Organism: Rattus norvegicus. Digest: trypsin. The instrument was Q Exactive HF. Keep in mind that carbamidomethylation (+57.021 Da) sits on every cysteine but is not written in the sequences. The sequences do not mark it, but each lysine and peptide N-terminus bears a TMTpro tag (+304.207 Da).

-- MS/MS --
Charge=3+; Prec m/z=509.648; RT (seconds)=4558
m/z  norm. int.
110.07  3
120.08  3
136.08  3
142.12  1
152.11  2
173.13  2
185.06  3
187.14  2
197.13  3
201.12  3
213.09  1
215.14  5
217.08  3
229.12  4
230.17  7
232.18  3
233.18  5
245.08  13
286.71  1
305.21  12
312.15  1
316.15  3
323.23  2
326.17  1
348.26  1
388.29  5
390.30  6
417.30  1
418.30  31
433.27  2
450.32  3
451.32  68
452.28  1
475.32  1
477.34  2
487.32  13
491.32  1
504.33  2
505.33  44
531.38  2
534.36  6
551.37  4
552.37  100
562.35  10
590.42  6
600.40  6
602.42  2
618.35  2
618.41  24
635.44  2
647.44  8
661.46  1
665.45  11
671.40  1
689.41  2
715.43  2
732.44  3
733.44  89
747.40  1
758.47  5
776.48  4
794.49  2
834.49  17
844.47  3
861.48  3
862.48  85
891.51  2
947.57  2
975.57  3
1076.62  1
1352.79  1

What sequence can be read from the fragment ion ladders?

The uncharged mass of the precursor at m/z 509.648 (3+) is 1525.922 Da.

With water plus a proton (19.018) as the starting point, the y ladder from the C-terminus reads:
y1 451.32: +432.30 = K(+304.21)
y2 552.37: +101.05 = T
y3 665.45: +113.08 = L/I
y4 794.49: +129.04 = E
Last y ion to whole peptide (MH+): 732.44 = an unresolved gap

b-ion ladder, read starting at the N-terminus, from a single proton (1.007):
b1 418.30: +417.29 = L/I with the terminal +304.21
b2 505.33: +87.03 = S
b3 618.41: +113.08 = L/I
b4 733.44: +115.03 = D
b5 862.48: +129.04 = E
b6 975.57: +113.09 = L/I
b7 1076.62: +101.05 = T
Delta mass, final b ion to full peptide (MH+ minus water): 432.30 = K(+304.21)

The peptide comes out as LSLDELTK, calculated mass 1525.921 Da. The masses do not tell L from I, so that choice is not read from the ladders.

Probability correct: 99%
What each peak is: 451.32 is y1 | 552.37 is y2 | 665.45 is y3 | 794.49 is y4 | 418.30 is b1 | 505.33 is b2 | 618.41 is b3 | 733.44 is b4 | 862.48 is b5 | 975.57 is b6 | 1076.62 is b7 | 534.36 is y2-H2O | 647.44 is y3-H2O | 776.48 is y4-H2O | 891.51 is y5-H2O | 487.32 is b2-H2O | 600.40 is b3-H2O | 715.43 is b4-H2O | 844.47 is b5-H2O | 390.30 is a1 | 477.34 is a2 | 590.42 is a3 | 834.49 is a5 | 947.57 is a6 | 173.13 is int SL-CO | 187.14 is int LT-CO | 197.13 is int LT-H2O | 201.12 is int SL | 215.14 is int LT | 217.08 is int DE-CO | 229.12 is int LD | 245.08 is int DE | 316.15 is int SLD | 305.21 is intact tag